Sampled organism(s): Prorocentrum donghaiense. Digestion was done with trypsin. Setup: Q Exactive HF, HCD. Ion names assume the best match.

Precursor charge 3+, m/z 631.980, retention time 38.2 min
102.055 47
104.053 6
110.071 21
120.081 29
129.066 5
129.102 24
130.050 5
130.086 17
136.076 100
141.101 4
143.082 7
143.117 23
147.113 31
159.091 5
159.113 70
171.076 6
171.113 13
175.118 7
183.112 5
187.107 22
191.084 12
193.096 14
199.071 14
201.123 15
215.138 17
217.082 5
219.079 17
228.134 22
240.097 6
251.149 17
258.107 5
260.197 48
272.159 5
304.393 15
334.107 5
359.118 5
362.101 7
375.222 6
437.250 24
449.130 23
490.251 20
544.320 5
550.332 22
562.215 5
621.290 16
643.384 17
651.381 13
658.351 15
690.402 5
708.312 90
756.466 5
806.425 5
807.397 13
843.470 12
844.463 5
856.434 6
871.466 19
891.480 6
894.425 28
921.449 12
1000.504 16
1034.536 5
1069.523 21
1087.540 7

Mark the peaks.
147.113,y1 +K
260.197,y2 +L
375.222,y3 +D
490.251,y4 +D
621.290,y5 +M
708.312,y6 +S
807.397,y7 +V
894.425,y8 +S
187.107,b2 +SV
437.250,b4 +LH
550.332,b5 +L
651.381,b6 +T
871.466,b8 +GY
1000.504,b9 +E
1087.540,b10 +S
129.102,y1-H2O
130.086,y1-NH3
690.402,b7-H2O
1069.523,b10-H2O
159.113,a2
843.470,a8
191.084,SM-CO internal
199.071,ES-H2O internal
215.138,LT internal
217.082,ES internal
219.079,SM internal
251.149,LH internal
272.159,LTG internal
334.107,SMD internal
362.101,MDD internal
449.130,SMDD internal
102.055,imm. E
104.053,imm. M
110.071,imm. H
136.076,imm. Y

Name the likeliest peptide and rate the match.
SVLHLTGYESVSMDDLK (99%)

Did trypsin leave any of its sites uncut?
Zero.

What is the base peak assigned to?
The signal at m/z 136.076 corresponds to imm. Y, namely the immonium ion of tyrosine.

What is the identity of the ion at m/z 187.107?
mz=187.107; ion=b2; description=the first 2 residues (SV), charge 1+

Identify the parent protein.
transketolase (PCOR1329_LOCUS19840, A0ABN9RHA0, Prorocentrum cordatum), residues 907 to 923 (shared; other genes: 4).